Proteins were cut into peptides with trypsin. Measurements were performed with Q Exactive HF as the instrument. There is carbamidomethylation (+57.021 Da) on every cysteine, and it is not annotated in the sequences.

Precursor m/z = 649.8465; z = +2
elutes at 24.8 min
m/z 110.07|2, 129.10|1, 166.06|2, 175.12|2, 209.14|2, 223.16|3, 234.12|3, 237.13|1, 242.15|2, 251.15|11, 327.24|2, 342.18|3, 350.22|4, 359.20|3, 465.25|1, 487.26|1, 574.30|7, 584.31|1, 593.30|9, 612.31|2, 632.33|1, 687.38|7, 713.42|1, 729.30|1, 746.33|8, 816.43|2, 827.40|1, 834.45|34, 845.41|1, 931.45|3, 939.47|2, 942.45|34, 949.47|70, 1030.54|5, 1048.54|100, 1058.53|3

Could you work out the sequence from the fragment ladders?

Converting the precursor at m/z 649.8465 (2+) to neutral mass gives 1297.678 Da.

Stepping through the y ions from the C-terminus, beginning from water plus a proton (19.018):
y1 175.12: +156.10 = R
y3 359.20: +184.08 = a gap that may be P + S (this step gives no order)
y4 487.26: +128.06 = Q
y5 574.30: +87.04 = S
y6 687.38: +113.08 = L/I
y7 834.45: +147.07 = F
y8 949.47: +115.02 = D
y9 1048.54: +99.07 = V
Beyond the last y ion, up to the whole peptide (MH+): 250.15 = a gap that may be H + L/I (this step gives no order)

b series from the N-terminal end, starting value H+ (1.007):
b2 251.15: +250.14 = a gap that may be H + L/I (this step gives no order)
b3 350.22: +99.07 = V
b4 465.25: +115.03 = D
b5 612.31: +147.06 = F

These steps get as far as [gap 250.14]VDFLSQ[gap 184.08]R, leaving the gaps open. Any L could be I.

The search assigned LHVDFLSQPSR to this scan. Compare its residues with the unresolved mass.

The gap of 250.14 is LH, calculated 250.143.
The gap of 184.08 is PS, calculated 184.085.
Its calculated mass is 1297.678 Da, and the precursor gives 1297.678.

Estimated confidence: 99%
Peak assignments:
  175.12 y1 +R
  359.20 y3 +PS
  487.26 y4 +Q
  574.30 y5 +S
  687.38 y6 +L
  834.45 y7 +F
  949.47 y8 +D
  1048.54 y9 +V
  593.30 y10^2+ +H
  251.15 b2 +LH
  350.22 b3 +V
  465.25 b4 +D
  612.31 b5 +F
  342.18 y3-17
  816.43 y7-18
  223.16 a2
  209.14 int HV-28
  237.13 int HV
  110.07 H immonium